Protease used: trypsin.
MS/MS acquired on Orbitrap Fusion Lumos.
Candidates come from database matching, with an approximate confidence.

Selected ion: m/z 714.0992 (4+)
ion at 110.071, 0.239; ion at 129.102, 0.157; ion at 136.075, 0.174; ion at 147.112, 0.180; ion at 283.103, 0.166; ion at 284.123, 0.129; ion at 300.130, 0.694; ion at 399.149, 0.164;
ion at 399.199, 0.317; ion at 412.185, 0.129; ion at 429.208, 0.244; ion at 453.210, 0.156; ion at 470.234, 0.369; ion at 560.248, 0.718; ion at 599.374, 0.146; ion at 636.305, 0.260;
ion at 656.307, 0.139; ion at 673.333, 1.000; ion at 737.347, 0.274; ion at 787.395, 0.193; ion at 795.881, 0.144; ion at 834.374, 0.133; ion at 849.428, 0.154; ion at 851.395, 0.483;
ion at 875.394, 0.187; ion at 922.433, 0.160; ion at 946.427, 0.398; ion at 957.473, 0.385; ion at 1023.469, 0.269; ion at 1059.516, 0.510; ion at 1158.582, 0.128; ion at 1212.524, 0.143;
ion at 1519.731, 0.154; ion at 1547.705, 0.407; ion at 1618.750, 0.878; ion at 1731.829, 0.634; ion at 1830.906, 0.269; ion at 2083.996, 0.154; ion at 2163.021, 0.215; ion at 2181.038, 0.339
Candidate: KDGQMLPGEDEPLHALVTANTM[+15.9949]ENVK [99%]
Modifications: oxidation on M22
Matched intensity: 69%
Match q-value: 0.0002
Neutral mass: 2852.368 Da
Stretches of unproven order: K1-Q4, G8-H14, M22-V25
Ion assignments: 147.11 is y1, 636.31 is y5, 737.35 is y6, 851.40 is y7, 922.43 is y8, 1023.47 is y9, 2084.00 is y19, 2181.04 is y20, 429.21 is b4, 560.25 is b5, 673.33 is b6, 1547.71 is b14, 1618.75 is b15, 1731.83 is b16, 1830.91 is b17, 129.10 is y1-H2O, 787.40 is y7-CH4SO, 834.37 is y7-NH3, 453.21 is y8-NH3++, 2163.02 is y20-H2O, 284.12 is b3-NH3, 412.19 is b4-NH3, 656.31 is b6-NH3, 957.47 is b18-H2O++, 399.15 is int(PGED), 110.07 is immonium H